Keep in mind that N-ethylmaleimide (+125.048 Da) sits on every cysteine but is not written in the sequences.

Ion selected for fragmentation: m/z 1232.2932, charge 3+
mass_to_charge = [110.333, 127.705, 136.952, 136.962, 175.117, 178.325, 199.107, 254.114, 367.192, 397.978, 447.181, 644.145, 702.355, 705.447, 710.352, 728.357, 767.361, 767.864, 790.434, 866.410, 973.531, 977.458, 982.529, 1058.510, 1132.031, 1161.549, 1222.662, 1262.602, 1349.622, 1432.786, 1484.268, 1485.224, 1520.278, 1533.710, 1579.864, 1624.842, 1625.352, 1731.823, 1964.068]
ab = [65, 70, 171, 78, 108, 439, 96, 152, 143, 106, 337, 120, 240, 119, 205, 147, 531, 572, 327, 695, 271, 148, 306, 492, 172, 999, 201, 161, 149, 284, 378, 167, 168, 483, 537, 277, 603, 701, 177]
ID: SSSNAPLAPLRQPLFPSSLPTPSSTPSSTSPSNGATR (confidence 90%)
Modifications: none | Matched intensity: 84% | Cleavages seen: 13 of 36 | From protein: Uncharacterized protein (FGENESH: predicted gene_2.483, A0A0K3C995) | Location: 930-966 | Species: Rhodotorula toruloides | Measured neutral mass: 3693.858 Da | Residues whose order the peaks leave open: S1-A5, P6-A8, P9-Q12, P13-L14, P16-L19, P20-T21, P22-S23, P26-S27, S28-S30, P31-T36
Identified fragments: 1161.549 y12 | 1731.823 y18 | 866.410 y18 2+ | 1625.352 y32 2+ isotope | 767.864 y16 2+ isotope | 1579.864 b15 | 767.361 y16 2+ | 1058.510 y22 2+ | 1533.710 y16 | 1484.268 y29 2+ | 447.181 b5 | 790.434 b15 2+ | 982.529 b19 2+ | 1432.786 b14 | 1624.842 y32 2+ | 973.531 b19-H2O 2+ | 702.355 y7 | 710.352 b8-H2O | 1222.662 b12 | 1964.068 b19 | 1132.031 y23 2+ | 1262.602 y13 | 1349.622 y14 | 977.458 y10 | 728.357 b8 | 175.117 y1 | 199.107 PT internal

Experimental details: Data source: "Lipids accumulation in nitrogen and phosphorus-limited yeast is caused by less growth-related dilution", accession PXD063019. The study covers Yarrowia lipolytica and Rhodotorula toruloides. Proteins were proteolysed with trypsin. Fragmentation technique: HCD.